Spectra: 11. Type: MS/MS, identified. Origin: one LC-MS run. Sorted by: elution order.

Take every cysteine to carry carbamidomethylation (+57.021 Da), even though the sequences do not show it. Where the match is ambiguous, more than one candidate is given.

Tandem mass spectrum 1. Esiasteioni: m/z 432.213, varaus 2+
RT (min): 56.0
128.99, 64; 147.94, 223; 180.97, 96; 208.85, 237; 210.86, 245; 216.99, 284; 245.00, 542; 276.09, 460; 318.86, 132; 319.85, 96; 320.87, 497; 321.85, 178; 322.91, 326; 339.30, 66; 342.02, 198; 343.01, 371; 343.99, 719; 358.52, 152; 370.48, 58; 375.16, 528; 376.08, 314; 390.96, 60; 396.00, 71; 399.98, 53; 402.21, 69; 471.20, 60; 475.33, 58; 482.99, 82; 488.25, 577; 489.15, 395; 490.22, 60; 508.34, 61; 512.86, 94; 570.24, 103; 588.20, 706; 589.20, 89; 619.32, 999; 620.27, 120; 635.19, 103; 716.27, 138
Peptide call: DEMLVKE
Conf.: very strong, 99%
Modified residues: none; Chemical formula: C36H62N8O14S; Organism: Schizosaccharomyces pombe; Neutral mass: 862.411 Da; Order not shown by the fragments: D1-E2
Identified fragments: 619.32 is y5; 588.20 is b5; 488.25 is y4; 245.00 is b2; 375.16 is y3; 276.09 is y2; 216.99 is a2; 147.94 is y1; 716.27 is b6; 620.27 is y5 13C; 570.24 is b5-H2O; 589.20 is b5 13C

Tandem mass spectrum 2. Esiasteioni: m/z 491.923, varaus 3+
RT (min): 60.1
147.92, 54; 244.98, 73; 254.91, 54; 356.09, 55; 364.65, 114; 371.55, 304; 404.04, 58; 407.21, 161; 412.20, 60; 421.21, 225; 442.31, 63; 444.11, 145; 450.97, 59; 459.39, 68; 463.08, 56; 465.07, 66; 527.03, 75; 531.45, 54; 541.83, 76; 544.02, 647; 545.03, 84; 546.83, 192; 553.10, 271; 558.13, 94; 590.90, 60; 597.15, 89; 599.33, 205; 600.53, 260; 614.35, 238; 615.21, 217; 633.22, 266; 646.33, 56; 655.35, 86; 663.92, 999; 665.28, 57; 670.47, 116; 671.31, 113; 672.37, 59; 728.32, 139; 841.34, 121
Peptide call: DRITQNIKIDEE
Conf.: very strong, 99%
Modified residues: none; Chemical formula: C61H104N18O24; Organism: Schizosaccharomyces pombe; Neutral mass: 1472.747 Da; Order not shown by the fragments: D1-Q5, K8-I9
Identified fragments: 663.92 is b11++; 633.22 is y5; 614.35 is b5; 421.21 is b7++; 599.33 is b10++; 728.32 is b6; 841.34 is b7; 364.65 is b6++ or y6-H2O++; 597.15 is b5-NH3; 655.35 is b11-NH3++ or b11-H2O++; 541.83 is b9++; 412.20 is b7-H2O++; 147.92 is y1

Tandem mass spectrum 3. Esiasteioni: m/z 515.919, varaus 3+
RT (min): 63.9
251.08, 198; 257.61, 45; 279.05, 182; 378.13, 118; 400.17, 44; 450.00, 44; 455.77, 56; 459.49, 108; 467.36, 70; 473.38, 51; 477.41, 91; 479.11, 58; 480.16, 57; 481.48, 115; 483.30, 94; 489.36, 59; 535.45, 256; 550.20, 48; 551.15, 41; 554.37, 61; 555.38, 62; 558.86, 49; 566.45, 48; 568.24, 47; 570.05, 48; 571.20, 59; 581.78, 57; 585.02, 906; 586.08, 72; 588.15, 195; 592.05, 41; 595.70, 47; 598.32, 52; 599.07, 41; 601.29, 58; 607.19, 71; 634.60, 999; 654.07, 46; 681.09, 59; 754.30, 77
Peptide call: DYVVAEHFAPQRN
Conf.: strong, 90%
Modified residues: none; Chemical formula: C69H100N20O21; Organism: Schizosaccharomyces pombe; Neutral mass: 1544.735 Da; Order not shown by the fragments: D1-Y2, A5-F8, A9-N13
Identified fragments: 634.60 is y11++; 585.02 is y10++; 535.45 is y9++; 251.08 is a2; 279.05 is b2; 378.13 is b3; 481.48 is b8++; 400.17 is y3-NH3

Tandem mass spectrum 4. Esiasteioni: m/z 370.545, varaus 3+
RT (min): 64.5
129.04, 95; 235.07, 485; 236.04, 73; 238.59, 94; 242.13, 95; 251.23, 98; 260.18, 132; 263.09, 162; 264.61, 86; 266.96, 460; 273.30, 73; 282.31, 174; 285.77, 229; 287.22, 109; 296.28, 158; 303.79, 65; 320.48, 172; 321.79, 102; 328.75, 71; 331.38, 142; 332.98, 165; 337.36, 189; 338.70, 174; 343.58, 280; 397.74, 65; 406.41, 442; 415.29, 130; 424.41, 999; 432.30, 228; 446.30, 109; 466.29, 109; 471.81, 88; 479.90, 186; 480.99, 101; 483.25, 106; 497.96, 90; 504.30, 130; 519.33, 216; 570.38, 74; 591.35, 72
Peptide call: DFKLSSTKAL
Conf.: very strong, 99%
Modified residues: none; Chemical formula: C50H84N12O16; Organism: Schizosaccharomyces pombe; Neutral mass: 1108.613 Da; Order not shown by the fragments: K3-L4, T7-L10
Identified fragments: 424.41 is y8++; 235.07 is a2; 432.30 is y4; 519.33 is y5; 263.09 is b2; 296.28 is b5++; 331.38 is y3 or b6-NH3++; 260.18 is y5++; 415.29 is y4-NH3 or y8-H2O++; 504.30 is b4; 287.22 is b5-H2O++; 497.96 is y9++; 591.35 is b5; 303.79 is y6++

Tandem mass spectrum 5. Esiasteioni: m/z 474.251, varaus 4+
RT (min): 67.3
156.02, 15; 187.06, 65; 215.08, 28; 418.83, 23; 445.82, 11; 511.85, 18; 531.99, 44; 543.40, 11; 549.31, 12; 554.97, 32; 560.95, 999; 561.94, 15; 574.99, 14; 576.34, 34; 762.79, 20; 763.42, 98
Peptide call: DVSSNFISRKIDFTKH
Conf.: strong, 90%
Modified residues: none; Chemical formula: C84H132N24O26; Organism: Schizosaccharomyces pombe; Neutral mass: 1892.975 Da; Order not shown by the fragments: D1-V2, S3-I7, S8-H16
Identified fragments: 560.95 is y14+++; 763.42 is b7; 187.06 is a2; 215.08 is b2

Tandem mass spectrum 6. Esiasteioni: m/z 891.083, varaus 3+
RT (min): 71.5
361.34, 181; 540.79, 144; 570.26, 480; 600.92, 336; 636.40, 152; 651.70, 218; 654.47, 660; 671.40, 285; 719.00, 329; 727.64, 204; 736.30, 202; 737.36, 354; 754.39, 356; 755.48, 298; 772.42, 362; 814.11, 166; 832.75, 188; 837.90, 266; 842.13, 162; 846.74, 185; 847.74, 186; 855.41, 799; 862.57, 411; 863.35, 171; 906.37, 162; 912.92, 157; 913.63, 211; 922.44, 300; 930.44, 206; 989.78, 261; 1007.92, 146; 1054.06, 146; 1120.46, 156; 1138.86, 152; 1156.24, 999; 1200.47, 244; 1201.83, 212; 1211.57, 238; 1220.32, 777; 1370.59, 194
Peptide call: DVAENEGNTPSGAQTPAAEEENVKTL
Conf.: strong, 90%
Modified residues: none; Chemical formula: C109H175N31O47; Organism: Schizosaccharomyces pombe; Neutral mass: 2670.227 Da; Order not shown by the fragments: D1-E6, G7-N8, P10-Q14, P16-V23, T25-L26
Identified fragments: 1156.24 is b23++; 1220.32 is b24++; 862.57 is y17-H2O++; 600.92 is y11++; 922.44 is y18++; 1200.47 is y11; 930.44 is b9; 736.30 is b15++; 1370.59 is b14; 361.34 is y3; 912.92 is y18-H2O++; 1007.92 is y20++

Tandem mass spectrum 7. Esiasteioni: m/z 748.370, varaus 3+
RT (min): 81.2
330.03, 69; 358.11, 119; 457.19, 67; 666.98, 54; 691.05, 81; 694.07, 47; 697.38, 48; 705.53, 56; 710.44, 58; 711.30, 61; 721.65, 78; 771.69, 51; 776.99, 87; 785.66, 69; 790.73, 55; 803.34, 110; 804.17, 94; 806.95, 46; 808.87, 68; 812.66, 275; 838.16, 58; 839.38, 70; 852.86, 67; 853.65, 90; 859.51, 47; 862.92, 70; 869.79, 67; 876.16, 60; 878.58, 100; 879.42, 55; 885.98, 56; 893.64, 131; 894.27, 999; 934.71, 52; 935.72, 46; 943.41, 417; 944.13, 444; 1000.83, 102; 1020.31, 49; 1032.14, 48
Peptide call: [+42.0106]-SDIVYANVSHYNKIEASKY
Conf.: strong, 90%
Modified residues: acetylation on the N-terminus; Chemical formula: C101H151N25O33; Organism: Schizosaccharomyces pombe; Neutral mass: 2242.088 Da; Order not shown by the fragments: S1-I3, N7-K13, I14-Y19
Identified fragments: 894.27 is y15++; 943.41 is y16++; 812.66 is y14++; 358.11 is b3; 803.34 is y14-H2O++; 776.99 is y13++; 691.05 is b6; 330.03 is a3; 457.19 is b4; 710.44 is y6

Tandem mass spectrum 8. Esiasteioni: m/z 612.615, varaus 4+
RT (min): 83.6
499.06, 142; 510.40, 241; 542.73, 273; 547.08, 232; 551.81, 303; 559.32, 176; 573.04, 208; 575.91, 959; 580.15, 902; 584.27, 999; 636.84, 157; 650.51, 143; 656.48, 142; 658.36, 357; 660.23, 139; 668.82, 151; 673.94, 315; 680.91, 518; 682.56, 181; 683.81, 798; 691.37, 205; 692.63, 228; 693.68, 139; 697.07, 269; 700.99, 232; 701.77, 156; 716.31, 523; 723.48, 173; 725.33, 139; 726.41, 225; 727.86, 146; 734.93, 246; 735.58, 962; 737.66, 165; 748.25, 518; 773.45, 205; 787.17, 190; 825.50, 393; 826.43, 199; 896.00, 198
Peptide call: DLRVELVKGYVKKNFPSTKLL
Conf.: strong, 90%
Modified residues: none; Chemical formula: C114H191N29O30; Organism: Schizosaccharomyces pombe; Neutral mass: 2446.431 Da; Order not shown by the fragments: D1-L6, G9-V11, K13-F15, P16-L21
Identified fragments: 748.25 is y13++; 825.50 is b7; 658.36 is y6; 700.99 is b12++; 726.41 is b6; 826.43 is b7 13C; 636.84 is b11++

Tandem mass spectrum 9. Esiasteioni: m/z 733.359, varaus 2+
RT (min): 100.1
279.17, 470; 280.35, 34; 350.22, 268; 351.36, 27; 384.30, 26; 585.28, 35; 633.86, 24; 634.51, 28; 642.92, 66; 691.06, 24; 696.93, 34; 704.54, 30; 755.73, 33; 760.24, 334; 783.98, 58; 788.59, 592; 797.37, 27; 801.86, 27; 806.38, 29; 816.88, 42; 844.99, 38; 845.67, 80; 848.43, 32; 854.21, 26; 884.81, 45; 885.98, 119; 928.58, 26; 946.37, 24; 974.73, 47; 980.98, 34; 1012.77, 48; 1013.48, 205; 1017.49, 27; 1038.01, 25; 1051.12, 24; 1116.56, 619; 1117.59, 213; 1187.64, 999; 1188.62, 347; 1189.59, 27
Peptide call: DFFGAQTHLVAPY
Conf.: strong, 90%
Modified residues: none; Chemical formula: C70H96N16O19; Organism: Schizosaccharomyces pombe; Neutral mass: 1464.703 Da; Order not shown by the fragments: D1-A5, Q6-L9, P12-Y13
Identified fragments: 1187.64 is b11; 1116.56 is b10; 279.17 is y2; 1188.62 is b11 13C; 350.22 is y3; 1117.59 is b10 13C; 1017.49 is b9; 351.36 is y3 13C; 928.58 is y8

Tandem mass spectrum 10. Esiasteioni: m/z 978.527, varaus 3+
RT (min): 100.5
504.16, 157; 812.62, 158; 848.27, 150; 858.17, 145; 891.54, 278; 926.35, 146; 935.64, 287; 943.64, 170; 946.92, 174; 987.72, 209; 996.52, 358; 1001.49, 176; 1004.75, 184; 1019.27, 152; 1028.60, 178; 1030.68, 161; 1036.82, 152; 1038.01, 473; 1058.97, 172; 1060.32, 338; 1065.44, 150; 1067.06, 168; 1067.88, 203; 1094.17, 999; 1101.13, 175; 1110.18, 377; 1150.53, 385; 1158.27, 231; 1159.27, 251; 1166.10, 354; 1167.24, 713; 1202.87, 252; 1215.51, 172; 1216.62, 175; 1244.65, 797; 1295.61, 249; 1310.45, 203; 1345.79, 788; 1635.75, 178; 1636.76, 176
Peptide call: DVCEIGEARGYTGQVKQVKVLGVMALL
Conf.: strong, 90%
Modified residues: only the fixed ones; Chemical formula: C128H217N35O39S2; Organism: Schizosaccharomyces pombe; Neutral mass: 2932.559 Da; Order not shown by the fragments: D1-E4, G6-A8, R9-V15, K16-Q17, V20-L21, G22-V23, M24-L27
Identified fragments: 1244.65 is b23++; 1166.10 is b21++; 1060.32 is b19++; 1159.27 is y22++; 1635.75 is b15; 1636.76 is b15 13C; 946.92 is b17++; 1215.51 is y23++; 943.64 is y9; 1030.68 is y19++; 504.16 is b4

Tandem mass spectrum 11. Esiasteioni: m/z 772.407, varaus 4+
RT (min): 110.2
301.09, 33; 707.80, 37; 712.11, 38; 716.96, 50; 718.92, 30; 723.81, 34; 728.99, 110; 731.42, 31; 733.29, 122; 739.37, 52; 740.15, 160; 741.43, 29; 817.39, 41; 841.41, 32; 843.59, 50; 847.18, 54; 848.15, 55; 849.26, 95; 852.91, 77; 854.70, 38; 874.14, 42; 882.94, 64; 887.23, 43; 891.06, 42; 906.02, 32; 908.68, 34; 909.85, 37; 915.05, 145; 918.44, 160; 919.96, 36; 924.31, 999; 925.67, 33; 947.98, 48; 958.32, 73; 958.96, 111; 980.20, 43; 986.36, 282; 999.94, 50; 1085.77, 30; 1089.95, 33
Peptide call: DVDAQKFITAYAAFLKRSGKMTTPQWI
Conf.: strong, 90%
Modified residues: none; Chemical formula: C142H220N36O39S; Organism: Schizosaccharomyces pombe; Neutral mass: 3085.599 Da; Order not shown by the fragments: D1-I8, T9-Y11, F14-L15, K16-T23, P24-Q25, W26-I27
Identified fragments: 924.31 is b25+++; 918.44 is y16++; 849.26 is b23+++; 847.18 is y14++; 716.96 is y12++; 1085.77 is y19++

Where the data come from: The material is from Schizosaccharomyces pombe OY26. Conditions of this sample: strain: oy26; material: whole cell lysate; extract: in-gel digest with AspN. The proteins underwent Asp-N digestion. For these measurements the instrument was LTQ Orbitrap Elite and fragmentation was done by CID. Expect fragment mass errors of up to 0.5 m/z.